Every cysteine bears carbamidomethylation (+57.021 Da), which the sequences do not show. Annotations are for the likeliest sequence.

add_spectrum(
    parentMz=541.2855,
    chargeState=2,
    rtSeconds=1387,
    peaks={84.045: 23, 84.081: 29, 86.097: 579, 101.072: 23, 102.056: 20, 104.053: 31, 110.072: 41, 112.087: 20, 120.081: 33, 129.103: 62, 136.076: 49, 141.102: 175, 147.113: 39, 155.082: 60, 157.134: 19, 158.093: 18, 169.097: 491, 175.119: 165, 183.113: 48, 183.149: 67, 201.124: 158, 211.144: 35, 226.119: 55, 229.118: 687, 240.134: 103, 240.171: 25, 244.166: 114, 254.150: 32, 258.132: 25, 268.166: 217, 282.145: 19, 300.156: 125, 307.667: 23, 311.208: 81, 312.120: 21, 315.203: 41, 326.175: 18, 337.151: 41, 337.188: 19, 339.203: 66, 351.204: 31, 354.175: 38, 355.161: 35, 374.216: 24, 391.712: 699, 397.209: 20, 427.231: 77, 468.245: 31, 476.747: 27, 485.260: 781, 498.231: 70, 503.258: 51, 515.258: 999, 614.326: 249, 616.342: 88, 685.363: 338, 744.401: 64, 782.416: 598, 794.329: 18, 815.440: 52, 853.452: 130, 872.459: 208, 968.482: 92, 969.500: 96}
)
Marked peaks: 175.12 is y1 +R, 515.26 is y4 +PNE, 614.33 is y5 +V, 307.67 is y5²⁺, 685.36 is y6 +A, 782.42 is y7 +P, 391.71 is y7²⁺, 853.45 is y8 +A, 427.23 is y8²⁺, 968.48 is y9 +D, 229.12 is b2 +LD, 300.16 is b3 +A, 397.21 is b4 +P, 468.25 is b5 +A, 158.09 is y1-NH3, 498.23 is y4-NH3, 282.15 is b3-H2O, 201.12 is a2, 141.10 is internal AP-CO, 169.10 is internal AP, 240.13 is internal APA, 355.16 is internal DAPA, 84.05 is immonium E-H2O, 86.10 is immonium L/I, 102.06 is immonium E, 112.09 is immonium R-NH3
Candidate: LDAPAVPNER
Chance of being right: 0.99
Other possibilities: none
Calculated monoisotopic mass: 1080.5564 Da | Error: +0.1 ppm | Source protein: DUF1778 domain-containing protein (GPY51_23070, A0A6L9JRY2) | Species: Photorhabdus laumondii | Precursor neutral mass: 1080.556 Da
Likely interfering peptide: LPGAQLEQAR (2+), giving 211.14 is b2, 268.17 is b3, 339.20 is b4, 374.22 is y3, 503.26 is y4, 616.34 is y5, 744.40 is y6, 815.44 is y7, 872.46 is y8, 969.50 is y9

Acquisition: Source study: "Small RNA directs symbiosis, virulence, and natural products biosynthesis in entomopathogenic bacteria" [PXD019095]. The sample was obtained from Photorhabdus laumondii. Protease used: trypsin. Note that the instrument was Q Exactive.